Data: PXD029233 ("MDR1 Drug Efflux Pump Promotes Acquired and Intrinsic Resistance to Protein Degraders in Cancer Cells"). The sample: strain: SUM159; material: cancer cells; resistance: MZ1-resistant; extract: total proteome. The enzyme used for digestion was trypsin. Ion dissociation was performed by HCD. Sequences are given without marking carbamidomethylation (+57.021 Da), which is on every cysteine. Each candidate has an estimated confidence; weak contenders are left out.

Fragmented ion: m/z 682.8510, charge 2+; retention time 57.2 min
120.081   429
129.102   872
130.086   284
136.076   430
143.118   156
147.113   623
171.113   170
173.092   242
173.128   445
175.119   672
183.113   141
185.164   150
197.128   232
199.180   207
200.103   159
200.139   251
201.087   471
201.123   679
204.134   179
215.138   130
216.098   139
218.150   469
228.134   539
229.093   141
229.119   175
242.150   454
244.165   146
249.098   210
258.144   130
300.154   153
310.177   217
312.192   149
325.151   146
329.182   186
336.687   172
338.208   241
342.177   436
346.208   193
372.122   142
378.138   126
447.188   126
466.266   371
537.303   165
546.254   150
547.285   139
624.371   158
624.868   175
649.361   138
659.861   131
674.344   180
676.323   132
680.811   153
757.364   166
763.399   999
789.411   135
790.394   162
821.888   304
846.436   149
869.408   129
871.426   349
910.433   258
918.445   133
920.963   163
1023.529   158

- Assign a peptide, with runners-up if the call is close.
  INNLM(ox)PGYEVAK
Posterior probability: 0.99

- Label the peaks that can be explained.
  y1 147.113; y2 218.150; y7 763.399; y8 910.433; b2 228.134; b3 342.177; y1-H2O 129.102; y1-NH3 130.086; y2-NH3 201.123; y8-CH4SO 846.436; b3-NH3 325.151; a2 200.139; int. EVA 300.154; int. PGYE 447.188; int. PGYEV 546.254; Imm-Y 136.076

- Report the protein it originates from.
  Ceramide glucosyltransferase (UGCG, Q16739), residues 125 to 136.

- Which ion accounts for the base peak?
  m/z 763.399 is identified as y7, representing the last 7 residues (PGYEVAK), charge 1+.